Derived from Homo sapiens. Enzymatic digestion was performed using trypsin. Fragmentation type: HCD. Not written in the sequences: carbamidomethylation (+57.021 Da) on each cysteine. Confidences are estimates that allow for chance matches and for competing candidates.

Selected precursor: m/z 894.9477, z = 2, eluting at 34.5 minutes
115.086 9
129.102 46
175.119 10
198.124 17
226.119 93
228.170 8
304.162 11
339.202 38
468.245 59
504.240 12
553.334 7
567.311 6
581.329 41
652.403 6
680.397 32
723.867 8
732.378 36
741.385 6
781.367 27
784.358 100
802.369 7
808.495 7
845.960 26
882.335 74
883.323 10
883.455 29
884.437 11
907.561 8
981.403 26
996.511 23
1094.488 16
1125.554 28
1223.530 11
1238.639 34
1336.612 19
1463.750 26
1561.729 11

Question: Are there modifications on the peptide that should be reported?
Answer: Yes - phosphorylation on S11.

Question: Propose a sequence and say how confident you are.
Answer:
1) KVPQLEIVPNS(ph)AEER [99%]

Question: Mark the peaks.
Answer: 175.119 is y1; 304.162 is y2; 504.240 is y4; 882.335 is y7; 981.403 is y8; 1094.488 is y9; 1223.530 is y10; 1336.612 is y11; 1561.729 is y13; 781.367 is y13^2; 228.170 is b2; 808.495 is b7; 907.561 is b8; 784.358 is y7-H3PO4; 996.511 is y9-H3PO4; 1125.554 is y10-H3PO4; 1238.639 is y11-H3PO4; 1463.750 is y13-H3PO4; 732.378 is y13-H3PO4^2; 845.960 is p-H3PO4^2; 198.124 is internal PQ-CO; 226.119 is internal PQ; 339.202 is internal PQL; 468.245 is internal PQLE; 581.329 is internal PQLEI; 680.397 is internal PQLEIV

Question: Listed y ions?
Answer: y1, y2, y4, y7, y8, y9, y10, y11 and y13.